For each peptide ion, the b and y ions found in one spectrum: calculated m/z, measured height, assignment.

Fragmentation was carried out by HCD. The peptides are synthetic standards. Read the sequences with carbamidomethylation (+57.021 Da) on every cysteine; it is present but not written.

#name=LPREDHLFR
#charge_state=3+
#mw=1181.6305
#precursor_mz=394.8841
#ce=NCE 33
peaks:
(175.119, 46) "y1",
(286.669, 5) "y4²⁺",
(322.187, 32) "y2",
(367.245, 3) "b3",
(374.690, 11) "b6²⁺",
(435.271, 36) "y3",
(486.754, 9) "y7²⁺",
(496.288, 3) "b4",
(535.281, 100) "y8²⁺",
(572.330, 26) "y4",
(611.315, 25) "b5",
(687.357, 4) "y5",
(748.374, 12) "b6",
(816.400, 6) "y6"
//

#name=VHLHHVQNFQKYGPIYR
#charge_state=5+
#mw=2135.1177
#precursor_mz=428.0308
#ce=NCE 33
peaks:
(175.119, 35) "y1",
(237.135, 34) "b2",
(274.663, 2) "y4²⁺",
(312.672, 12) "b5²⁺",
(338.182, 100) "y2",
(350.219, 9) "b3",
(362.206, 4) "b6²⁺",
(426.235, 9) "b7²⁺",
(451.266, 25) "y3",
(483.257, 15) "b8²⁺",
(487.278, 8) "b4",
(530.276, 7) "b13³⁺",
(548.319, 6) "y4",
(556.791, 11) "b9²⁺",
(605.341, 12) "y5",
(620.820, 10) "b10²⁺",
(624.336, 12) "b5",
(723.405, 6) "b6",
(768.404, 12) "y6",
(851.464, 2) "b7",
(1112.575, 2) "b9"
//

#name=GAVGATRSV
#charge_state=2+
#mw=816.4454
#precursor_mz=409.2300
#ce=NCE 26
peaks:
(129.066, 4) "b2",
(228.134, 6) "b3",
(285.156, 2) "b4",
(345.201, 10) "y7²⁺",
(361.219, 2) "y3",
(462.267, 11) "y4",
(533.304, 16) "y5",
(590.326, 100) "y6",
(613.342, 1) "b7",
(689.394, 11) "y7"
//

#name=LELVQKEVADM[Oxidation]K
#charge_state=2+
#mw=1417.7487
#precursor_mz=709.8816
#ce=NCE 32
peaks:
(147.113, 14) "y1",
(243.134, 100) "b2",
(294.148, 44) "y2",
(356.218, 54) "b3",
(409.175, 9) "y3",
(418.713, 1) "y7²⁺",
(455.286, 10) "b4",
(480.212, 15) "y4",
(482.742, 3) "y8²⁺",
(532.276, 9) "y9²⁺",
(563.311, 2) "b10²⁺",
(579.281, 10) "y5",
(583.345, 4) "b5",
(588.818, 20) "y10²⁺",
(653.340, 12) "y11²⁺",
(708.323, 13) "y6",
(711.440, 2) "b6",
(836.418, 20) "y7",
(840.483, 9) "b7",
(939.551, 6) "b8",
(964.477, 17) "y8",
(1010.588, 4) "b9",
(1063.545, 14) "y9",
(1125.615, 13) "b10",
(1176.629, 7) "y10",
(1272.650, 1) "b11"
//

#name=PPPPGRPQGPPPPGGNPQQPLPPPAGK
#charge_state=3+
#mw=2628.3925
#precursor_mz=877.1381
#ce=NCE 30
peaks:
(147.113, 2) "y1",
(195.113, 18) "b2",
(204.134, 5) "y2",
(372.224, 10) "y4",
(442.741, 7) "b9²⁺",
(469.277, 24) "y5",
(491.267, 10) "b10²⁺",
(539.793, 7) "b11²⁺",
(565.322, 8) "y11²⁺",
(566.330, 100) "y6",
(588.320, 2) "b12²⁺",
(602.341, 1) "b6",
(665.357, 1) "b14²⁺",
(679.414, 2) "y7",
(693.867, 2) "b15²⁺",
(750.889, 13) "b16²⁺",
(776.466, 19) "y8",
(824.944, 2) "y17²⁺",
(827.452, 2) "b8",
(863.445, 6) "b18²⁺",
(873.470, 2) "y18²⁺",
(884.474, 4) "b9",
(904.525, 3) "y9",
(927.474, 20) "b19²⁺",
(976.000, 3) "b20²⁺",
(981.526, 3) "b10",
(1032.542, 30) "b21²⁺",
(1081.069, 3) "b22²⁺",
(1121.098, 2) "y23²⁺",
(1129.636, 7) "y11",
(1169.624, 10) "y24²⁺",
(1218.151, 39) "y25²⁺",
(1266.677, 6) "y26²⁺",
(1386.728, 1) "b15",
(1454.775, 4) "y15",
(1500.771, 4) "b16",
(1551.828, 3) "y16"
//

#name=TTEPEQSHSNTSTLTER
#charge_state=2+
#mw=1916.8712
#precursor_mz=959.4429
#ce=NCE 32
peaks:
(175.119, 7) "y1",
(203.103, 4) "b2",
(304.162, 3) "y2",
(332.145, 2) "b3",
(405.209, 7) "y3",
(518.293, 4) "y4",
(558.241, 1) "b5",
(573.281, 4) "y10²⁺",
(616.797, 2) "y11²⁺",
(619.341, 4) "y5",
(680.826, 5) "y12²⁺",
(686.299, 1) "b6",
(706.373, 7) "y6",
(745.348, 3) "y13²⁺",
(773.331, 2) "b7",
(793.874, 100) "y14²⁺",
(807.421, 6) "y7",
(858.395, 6) "y15²⁺",
(908.919, 2) "y16²⁺",
(910.390, 3) "b8",
(921.464, 10) "y8",
(997.422, 2) "b9",
(1008.496, 27) "y9",
(1111.465, 1) "b10",
(1145.555, 19) "y10",
(1232.587, 22) "y11",
(1360.645, 6) "y12",
(1489.688, 3) "y13",
(1586.740, 10) "y14"
//

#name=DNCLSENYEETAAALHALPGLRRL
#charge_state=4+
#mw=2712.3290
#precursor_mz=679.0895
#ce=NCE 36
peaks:
(132.102, 16) "y1",
(230.077, 48) "b2",
(288.203, 2) "y2",
(344.886, 5) "y9³⁺",
(356.235, 4) "y6²⁺",
(382.580, 3) "y10³⁺",
(390.108, 66) "b3",
(406.259, 3) "y11³⁺",
(412.777, 5) "y7²⁺",
(429.938, 5) "y12³⁺",
(448.295, 12) "y8²⁺",
(453.617, 5) "y13³⁺",
(487.300, 6) "y14³⁺",
(503.192, 5) "b4",
(516.825, 32) "y9²⁺",
(530.314, 2) "y15³⁺",
(573.367, 24) "y10²⁺",
(590.224, 5) "b5",
(608.885, 38) "y11²⁺",
(627.683, 3) "y17³⁺",
(644.404, 66) "y12²⁺",
(679.923, 76) "y13²⁺",
(711.462, 3) "y6",
(730.446, 98) "y14²⁺",
(775.417, 2) "y21³⁺",
(794.968, 100) "y15²⁺",
(859.489, 86) "y16²⁺",
(861.419, 6) "b23³⁺",
(941.021, 32) "y17²⁺",
(998.042, 23) "y18²⁺",
(1062.563, 4) "y19²⁺",
(1106.079, 14) "y20²⁺"
//